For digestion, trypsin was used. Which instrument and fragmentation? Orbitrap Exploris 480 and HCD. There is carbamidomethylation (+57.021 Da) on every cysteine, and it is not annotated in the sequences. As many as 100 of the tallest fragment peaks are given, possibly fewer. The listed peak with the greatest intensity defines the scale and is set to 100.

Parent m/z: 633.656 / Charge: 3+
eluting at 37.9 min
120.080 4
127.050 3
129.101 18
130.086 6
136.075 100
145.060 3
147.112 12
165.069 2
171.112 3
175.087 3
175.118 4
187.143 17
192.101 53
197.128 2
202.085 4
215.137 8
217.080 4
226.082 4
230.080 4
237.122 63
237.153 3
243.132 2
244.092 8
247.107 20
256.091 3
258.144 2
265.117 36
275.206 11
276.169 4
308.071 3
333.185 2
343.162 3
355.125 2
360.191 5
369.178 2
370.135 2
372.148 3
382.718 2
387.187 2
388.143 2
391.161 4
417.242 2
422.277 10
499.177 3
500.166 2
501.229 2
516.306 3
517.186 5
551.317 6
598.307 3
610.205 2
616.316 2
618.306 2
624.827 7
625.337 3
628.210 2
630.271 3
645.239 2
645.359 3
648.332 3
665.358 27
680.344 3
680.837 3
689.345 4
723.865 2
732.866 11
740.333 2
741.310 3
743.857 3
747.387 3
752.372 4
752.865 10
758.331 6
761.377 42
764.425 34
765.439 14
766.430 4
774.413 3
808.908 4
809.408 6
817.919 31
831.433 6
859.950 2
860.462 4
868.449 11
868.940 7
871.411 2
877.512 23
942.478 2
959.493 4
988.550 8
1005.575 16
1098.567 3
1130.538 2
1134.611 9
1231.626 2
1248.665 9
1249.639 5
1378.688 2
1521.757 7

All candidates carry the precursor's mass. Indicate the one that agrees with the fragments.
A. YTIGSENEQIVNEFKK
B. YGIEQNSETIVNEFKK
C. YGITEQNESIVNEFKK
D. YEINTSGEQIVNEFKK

The answer is YTIGSENEQIVNEFKK, option A. Matched b and y ions by option: 20 for A, 10 for B, 11 for C and 13 for D.

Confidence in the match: firm
Fragment annotation:
120.080 → Imm-F
127.050 → internal-GS-H2O
129.101 → y1-H2O
130.086 → y1-NH3
136.075 → Imm-Y
145.060 → internal-GS
147.112 → y1
171.112 → internal-IG
187.143 → internal-TI-CO
197.128 → internal-TI-H2O
215.137 → internal-TI
217.080 → internal-SE
226.082 → internal-EN-H2O
237.122 → a2
244.092 → internal-EN
247.107 → b2-H2O
258.144 → internal-IGS
265.117 → b2
275.206 → y2
276.169 → internal-FK
333.185 → y5^2+
343.162 → internal-VNE
360.191 → b3-H2O
372.148 → internal-NEQ
382.718 → y6^2+
387.187 → internal-IGSE
388.143 → internal-GSEN
391.161 → internal-NEF
422.277 → y3
551.317 → y4
616.316 → y10-NH3^2+
624.827 → y10^2+
648.332 → y5-NH3
665.358 → y5
680.344 → y11-H2O^2+
680.837 → y11-NH3^2+
689.345 → y11^2+
723.865 → y12-H2O^2+
732.866 → y12^2+
752.372 → y13-H2O^2+
752.865 → y13-NH3^2+
761.377 → y13^2+
764.425 → y6
808.908 → y14-H2O^2+
809.408 → y14-NH3^2+
817.919 → y14^2+
868.449 → y15^2+
877.512 → y7
988.550 → y8-NH3
1005.575 → y8
1134.611 → y9
1231.626 → y10-NH3
1248.665 → y10
1521.757 → y13